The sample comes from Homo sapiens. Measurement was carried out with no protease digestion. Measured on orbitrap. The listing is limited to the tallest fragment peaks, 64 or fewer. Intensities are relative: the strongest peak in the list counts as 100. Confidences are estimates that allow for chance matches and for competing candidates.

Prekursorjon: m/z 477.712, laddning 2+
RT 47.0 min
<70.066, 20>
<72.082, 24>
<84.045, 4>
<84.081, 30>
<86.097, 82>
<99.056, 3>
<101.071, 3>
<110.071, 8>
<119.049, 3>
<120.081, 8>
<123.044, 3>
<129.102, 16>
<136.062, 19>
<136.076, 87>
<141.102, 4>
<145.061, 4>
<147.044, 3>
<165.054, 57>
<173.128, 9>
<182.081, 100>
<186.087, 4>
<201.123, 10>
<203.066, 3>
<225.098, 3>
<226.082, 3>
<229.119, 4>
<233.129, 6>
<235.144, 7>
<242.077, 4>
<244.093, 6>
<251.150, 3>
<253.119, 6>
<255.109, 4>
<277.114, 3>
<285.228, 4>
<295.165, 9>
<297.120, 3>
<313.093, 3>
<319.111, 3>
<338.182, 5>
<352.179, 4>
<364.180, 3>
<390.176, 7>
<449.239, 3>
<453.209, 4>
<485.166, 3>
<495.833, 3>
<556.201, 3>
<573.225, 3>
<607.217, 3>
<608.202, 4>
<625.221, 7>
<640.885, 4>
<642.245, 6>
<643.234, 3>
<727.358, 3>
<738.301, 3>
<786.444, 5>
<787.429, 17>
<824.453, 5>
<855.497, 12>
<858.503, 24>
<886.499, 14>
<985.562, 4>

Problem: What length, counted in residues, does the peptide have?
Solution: It has 9 residues.

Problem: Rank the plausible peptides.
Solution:
1. GSDQNASLY [secure, 99%]

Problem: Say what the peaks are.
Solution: 84.045 = imm(Q-NH3) | 86.097 = imm(L/I) | 101.071 = imm(Q) | 136.076 = imm(Y) | 145.061 = b2 | 173.128 = int. SL-CO | 182.081 = y1 | 186.087 = int. NA | 201.123 = int. SL | 203.066 = int. SD | 242.077 = b3-H2O | 244.093 = int. DQ | 295.165 = y2 | 364.180 = y3-H2O | 485.166 = b5-NH3 | 556.201 = b6-NH3 | 573.225 = b6 | 642.245 = b7-H2O | 643.234 = b7-NH3

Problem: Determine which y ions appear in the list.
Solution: y1 and y2.

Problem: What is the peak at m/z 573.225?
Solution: The annotation at m/z 573.225 is b6, which stands for the first 6 residues (GSDQNA), charge 1+.

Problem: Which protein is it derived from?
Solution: ATPase WRNIP1 (WRNIP1, Q96S55), residues 512 to 520.